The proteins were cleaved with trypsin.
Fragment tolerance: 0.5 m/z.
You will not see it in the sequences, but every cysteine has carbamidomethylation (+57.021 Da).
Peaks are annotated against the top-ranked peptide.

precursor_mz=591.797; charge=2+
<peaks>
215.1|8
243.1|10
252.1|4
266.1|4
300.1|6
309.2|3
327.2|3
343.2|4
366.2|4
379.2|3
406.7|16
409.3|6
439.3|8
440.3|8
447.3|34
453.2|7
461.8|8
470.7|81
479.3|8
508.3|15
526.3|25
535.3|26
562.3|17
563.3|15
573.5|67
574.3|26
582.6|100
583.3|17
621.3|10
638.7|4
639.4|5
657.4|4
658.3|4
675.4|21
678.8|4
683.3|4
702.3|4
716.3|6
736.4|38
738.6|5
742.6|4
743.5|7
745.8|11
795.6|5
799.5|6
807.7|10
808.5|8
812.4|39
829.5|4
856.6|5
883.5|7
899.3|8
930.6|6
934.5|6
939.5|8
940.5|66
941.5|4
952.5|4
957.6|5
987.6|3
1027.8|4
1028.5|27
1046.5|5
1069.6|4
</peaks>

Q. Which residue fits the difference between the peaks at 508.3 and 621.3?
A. The match is leucine or isoleucine (L/I): gap 113.0, residue mass 113.1.

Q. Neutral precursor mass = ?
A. With 1.00728 as the proton mass, (m/z − 1.00728) × 2 = 1181.579 Da.

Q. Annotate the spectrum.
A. 447.3 [y3+], 562.3 [y4+], 675.4 [y5+], 812.4 [y6+], 406.7 [y6++], 883.5 [y7+], 940.5 [y8+], 470.7 [y8++], 1069.6 [y9+], 535.3 [y9++], 243.1 [b2+], 300.1 [b3+], 508.3 [b5+], 621.3 [b6+], 736.4 [b7+], 1028.5 [b9+], 657.4 [y5-H2O+], 526.3 [y9-H2O++], 343.2 [a4+], 582.6 [parent-H2O++], 941.5 [y8+ isotope]

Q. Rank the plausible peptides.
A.
* LEGAHLDYEK[+8.0142] | very strong, 99%

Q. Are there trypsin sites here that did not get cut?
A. No.

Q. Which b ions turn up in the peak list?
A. b2, b3, b5, b6, b7 and b9.